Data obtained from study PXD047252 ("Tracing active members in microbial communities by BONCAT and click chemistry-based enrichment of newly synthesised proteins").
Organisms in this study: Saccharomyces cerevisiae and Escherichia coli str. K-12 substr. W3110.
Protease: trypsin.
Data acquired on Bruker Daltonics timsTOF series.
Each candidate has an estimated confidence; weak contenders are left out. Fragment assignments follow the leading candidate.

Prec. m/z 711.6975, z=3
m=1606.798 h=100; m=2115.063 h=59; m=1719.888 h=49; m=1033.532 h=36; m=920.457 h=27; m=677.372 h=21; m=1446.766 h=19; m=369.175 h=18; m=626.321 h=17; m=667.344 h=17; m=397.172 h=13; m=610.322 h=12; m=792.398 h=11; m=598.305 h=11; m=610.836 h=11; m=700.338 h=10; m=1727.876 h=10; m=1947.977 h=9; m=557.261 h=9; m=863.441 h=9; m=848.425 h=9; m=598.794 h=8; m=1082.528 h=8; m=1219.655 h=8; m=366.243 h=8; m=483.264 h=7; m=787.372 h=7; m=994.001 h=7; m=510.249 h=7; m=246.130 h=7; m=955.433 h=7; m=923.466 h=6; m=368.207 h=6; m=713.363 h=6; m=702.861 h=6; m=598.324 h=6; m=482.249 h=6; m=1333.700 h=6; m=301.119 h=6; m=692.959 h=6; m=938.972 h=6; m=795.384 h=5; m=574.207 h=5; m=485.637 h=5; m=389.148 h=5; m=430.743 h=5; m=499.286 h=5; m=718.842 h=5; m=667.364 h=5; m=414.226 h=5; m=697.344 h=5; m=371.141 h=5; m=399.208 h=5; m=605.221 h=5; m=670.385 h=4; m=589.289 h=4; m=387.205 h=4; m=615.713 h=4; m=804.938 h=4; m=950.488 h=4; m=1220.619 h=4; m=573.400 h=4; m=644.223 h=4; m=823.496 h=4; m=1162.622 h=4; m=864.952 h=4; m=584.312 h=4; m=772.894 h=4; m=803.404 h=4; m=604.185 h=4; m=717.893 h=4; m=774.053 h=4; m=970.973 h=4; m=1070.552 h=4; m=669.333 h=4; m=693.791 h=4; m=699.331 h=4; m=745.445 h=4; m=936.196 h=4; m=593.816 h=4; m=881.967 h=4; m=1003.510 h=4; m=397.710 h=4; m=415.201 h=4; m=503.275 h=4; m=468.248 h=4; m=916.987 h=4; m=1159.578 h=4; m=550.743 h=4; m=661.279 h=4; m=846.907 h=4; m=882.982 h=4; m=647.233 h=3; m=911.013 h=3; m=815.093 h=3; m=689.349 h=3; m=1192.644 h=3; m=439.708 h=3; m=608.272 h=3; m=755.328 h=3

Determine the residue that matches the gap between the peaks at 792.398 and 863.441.
The step is 71.043; alanine (A) has residue mass 71.037 and matches it.

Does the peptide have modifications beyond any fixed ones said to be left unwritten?
Yes, it has carbamidomethylation on C6.

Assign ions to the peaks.
y6+ at 677.372; y7+ at 792.398; y8+ at 863.441; y9+ at 920.457; y10+ at 1033.532; y13++ at 667.344; y14+ at 1446.766; y15+ at 1606.798; y16+ at 1719.888; y17++ at 916.987; y18+ at 1947.977; y15-NH3++ at 795.384; y19-H2O++ at 994.001; b4-NH3+ at 397.172; b10-H2O+ at 1082.528; b11-H2O++ at 598.305; b19-H2O++ at 970.973; int. LIC[+57.0215] at 387.205; int. C[+57.0215]LD at 389.148

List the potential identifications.
1. QGDLIC[+57.0215]LDGKLGADGNALFR	0.99

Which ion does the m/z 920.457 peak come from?
m/z 920.457 = y9+; the last 9 residues (GADGNALFR), charge 1+.

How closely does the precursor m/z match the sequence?
Taking 711.6968 as the calculated m/z, the error equals +1.0 ppm.